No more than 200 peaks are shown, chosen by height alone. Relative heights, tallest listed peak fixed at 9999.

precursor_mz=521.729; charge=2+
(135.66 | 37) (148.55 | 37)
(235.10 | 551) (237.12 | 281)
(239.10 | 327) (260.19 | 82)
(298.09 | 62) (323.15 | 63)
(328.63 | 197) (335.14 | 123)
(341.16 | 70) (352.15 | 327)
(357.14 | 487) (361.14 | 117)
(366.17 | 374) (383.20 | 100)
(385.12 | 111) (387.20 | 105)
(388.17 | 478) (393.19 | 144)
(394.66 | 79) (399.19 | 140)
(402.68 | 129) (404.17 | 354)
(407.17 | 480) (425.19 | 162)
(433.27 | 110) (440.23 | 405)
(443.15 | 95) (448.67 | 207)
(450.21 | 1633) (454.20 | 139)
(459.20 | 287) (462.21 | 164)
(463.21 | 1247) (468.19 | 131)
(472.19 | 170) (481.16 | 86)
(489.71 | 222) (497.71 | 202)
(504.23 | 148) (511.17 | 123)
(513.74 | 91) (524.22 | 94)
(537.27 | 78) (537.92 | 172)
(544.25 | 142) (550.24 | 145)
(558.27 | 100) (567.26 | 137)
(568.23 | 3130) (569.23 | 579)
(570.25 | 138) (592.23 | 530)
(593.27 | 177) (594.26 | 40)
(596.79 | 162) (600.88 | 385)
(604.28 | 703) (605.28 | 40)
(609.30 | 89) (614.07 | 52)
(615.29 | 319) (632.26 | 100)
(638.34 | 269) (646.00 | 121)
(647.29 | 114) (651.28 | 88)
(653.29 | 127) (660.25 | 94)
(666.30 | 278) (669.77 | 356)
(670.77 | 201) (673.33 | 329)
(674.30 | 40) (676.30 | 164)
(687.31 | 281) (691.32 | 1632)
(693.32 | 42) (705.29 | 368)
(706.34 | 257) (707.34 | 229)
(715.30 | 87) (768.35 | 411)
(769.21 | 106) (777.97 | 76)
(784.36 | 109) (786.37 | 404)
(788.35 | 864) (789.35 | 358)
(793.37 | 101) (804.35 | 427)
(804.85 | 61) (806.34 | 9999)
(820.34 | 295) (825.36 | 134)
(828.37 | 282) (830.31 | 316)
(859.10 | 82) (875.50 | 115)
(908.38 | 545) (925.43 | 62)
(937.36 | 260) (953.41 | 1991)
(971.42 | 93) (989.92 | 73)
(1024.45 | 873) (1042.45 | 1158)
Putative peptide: THPGGPGSDFA
P(correct): 99%
Other candidates: none
Molecular formula: C45H63N13O16 | Share of listed intensity explained: 45% | Cleavages seen: 7 of 10 | Residues the ladder does not order: T1-H2, P3-G4, P6-G7
Marked peaks: [(352.15, "y3"), (357.14, "internal-PGSD"), (393.19, "b4"), (450.21, "b5"), (462.21, "y10-18^2"), (593.27, "y6"), (604.28, "b7"), (605.28, "b7 M+1"), (632.26, "y7-18"), (691.32, "b8"), (804.35, "y9"), (806.34, "b9"), (953.41, "b10"), (1042.45, "parent")]

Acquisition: Sample origin: Sus scrofa domesticus. Sample conditions: material: wound fluid from dressing; time: 24 hours post infection (day 1); extract: endogenous peptides (30 kDa filtrate). Proteins were subjected to digestion with trypsin. The instrument in this experiment was timsTOF HT.